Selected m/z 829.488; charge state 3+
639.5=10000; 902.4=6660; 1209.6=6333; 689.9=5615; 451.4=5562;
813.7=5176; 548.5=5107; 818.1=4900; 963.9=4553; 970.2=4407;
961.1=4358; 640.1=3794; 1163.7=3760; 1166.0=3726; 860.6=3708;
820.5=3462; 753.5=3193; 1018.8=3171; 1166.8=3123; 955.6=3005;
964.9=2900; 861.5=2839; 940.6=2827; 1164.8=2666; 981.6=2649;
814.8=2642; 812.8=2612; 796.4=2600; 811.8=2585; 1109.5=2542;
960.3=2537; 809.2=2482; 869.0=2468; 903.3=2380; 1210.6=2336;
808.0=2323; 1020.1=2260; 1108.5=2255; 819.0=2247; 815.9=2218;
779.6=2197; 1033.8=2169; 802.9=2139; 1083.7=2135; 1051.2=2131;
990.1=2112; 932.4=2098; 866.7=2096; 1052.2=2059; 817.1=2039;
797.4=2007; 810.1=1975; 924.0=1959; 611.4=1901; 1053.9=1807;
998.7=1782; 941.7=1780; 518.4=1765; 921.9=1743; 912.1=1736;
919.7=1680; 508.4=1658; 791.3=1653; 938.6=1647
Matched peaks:
639.5 y6^2
1209.6 b7
451.4 y1
548.5 y2
970.2 b11^2
753.5 b3 or y8^2
1018.8 b12^2
981.6 b5
1210.6 b7 13C
Call: [+304.2071]-FDWLDLDPLSK[+304.2071]PK[+304.2071]
Posterior probability: 0.99
Chemical formula: C99[13C]21H187N19[15N]6O30; Backbone bonds with an ion: 4 of 12; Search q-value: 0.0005; Protein's organism: Homo sapiens

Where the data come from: The sample was obtained from Homo sapiens. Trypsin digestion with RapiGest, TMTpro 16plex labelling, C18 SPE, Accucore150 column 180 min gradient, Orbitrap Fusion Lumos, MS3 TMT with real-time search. Recorded for this sample: strain: HEK293T; material: cultured cells; extract: AHA-labelled newly synthesized proteins, streptavidin enrichment. The peptides come from proteins digested with trypsin. Precursors were fragmented using CID; instrument: Orbitrap Fusion Lumos. Fragments were measured at unit resolution, so match them within 0.5 m/z.